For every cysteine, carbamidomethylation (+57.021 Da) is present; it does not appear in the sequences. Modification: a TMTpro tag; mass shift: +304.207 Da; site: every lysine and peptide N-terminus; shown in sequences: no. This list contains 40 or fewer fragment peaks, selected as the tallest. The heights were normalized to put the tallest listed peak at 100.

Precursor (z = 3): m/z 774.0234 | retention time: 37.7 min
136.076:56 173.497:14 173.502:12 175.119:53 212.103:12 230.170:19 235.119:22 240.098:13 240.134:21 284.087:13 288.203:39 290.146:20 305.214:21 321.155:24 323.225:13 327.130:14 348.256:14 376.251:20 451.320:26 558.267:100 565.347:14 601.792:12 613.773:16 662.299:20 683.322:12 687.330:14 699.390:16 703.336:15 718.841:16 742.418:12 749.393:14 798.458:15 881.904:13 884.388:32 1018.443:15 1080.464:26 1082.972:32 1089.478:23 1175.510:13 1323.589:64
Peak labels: 136.076: Imm-Y, 175.119: y1+, 305.214: whole tag, 321.155: y2-NH3+, 327.130: PND internal, 558.267: y4+, 601.792: b7++, 683.322: b8++, 718.841: b9++, 881.904: b12++, 884.388: y7+, 1175.510: y10+
Top hit: YRDNYEGYAPNDGYYR
Estimated probability: 90%
Mods: only the fixed ones
Theoretical neutral mass: 2319.0517 Da
Bond coverage: 6 of 15
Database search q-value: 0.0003
Source protein: Synaptic vesicle glycoprotein 2B (Sv2b, Q63564)
Residues: 6-21
Taxon: Rattus norvegicus
Observed mass: 2319.048 Da
Order not fixed by the main ion series: Y1-E6, P10-D12, G13-Y15

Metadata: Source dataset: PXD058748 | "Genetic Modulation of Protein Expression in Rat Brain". The sample is from Rattus norvegicus. Recorded for this sample: material: whole brain. Cleavage enzyme: trypsin. The instrument was Orbitrap Fusion, and the fragmentation method was HCD.